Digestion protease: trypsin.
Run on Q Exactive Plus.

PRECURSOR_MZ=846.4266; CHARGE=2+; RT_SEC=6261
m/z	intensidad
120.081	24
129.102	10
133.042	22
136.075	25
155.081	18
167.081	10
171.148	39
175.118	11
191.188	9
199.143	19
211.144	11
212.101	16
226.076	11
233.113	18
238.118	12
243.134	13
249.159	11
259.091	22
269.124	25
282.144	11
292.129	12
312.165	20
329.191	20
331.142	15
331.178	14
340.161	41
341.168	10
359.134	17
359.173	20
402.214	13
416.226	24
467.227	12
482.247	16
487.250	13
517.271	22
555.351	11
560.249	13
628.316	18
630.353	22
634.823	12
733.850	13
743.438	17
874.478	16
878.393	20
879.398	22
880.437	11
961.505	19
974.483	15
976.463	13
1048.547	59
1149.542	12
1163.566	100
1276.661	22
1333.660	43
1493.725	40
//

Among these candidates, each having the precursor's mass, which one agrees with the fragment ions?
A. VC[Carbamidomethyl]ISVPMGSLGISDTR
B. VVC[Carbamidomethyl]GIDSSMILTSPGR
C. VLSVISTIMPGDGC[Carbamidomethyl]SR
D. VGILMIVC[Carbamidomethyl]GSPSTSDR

B, namely VVC[Carbamidomethyl]GIDSSMILTSPGR.

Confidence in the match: very strong
Assigned peaks: imm. C(cam) 133.042; internal-PG 155.081; a2 171.148; y1 175.118; b2 199.143; y3-NH3 312.165; y3 329.191; internal-C[Carbamidomethyl]GI 331.142; a3 331.178; b3-H2O 341.168; b3 359.173; y4 416.226; y5 517.271; y6 630.353; y7 743.438; y8 874.478; y9 961.505; y10 1048.547; y11 1163.566; y12 1276.661; y13 1333.660; y14 1493.725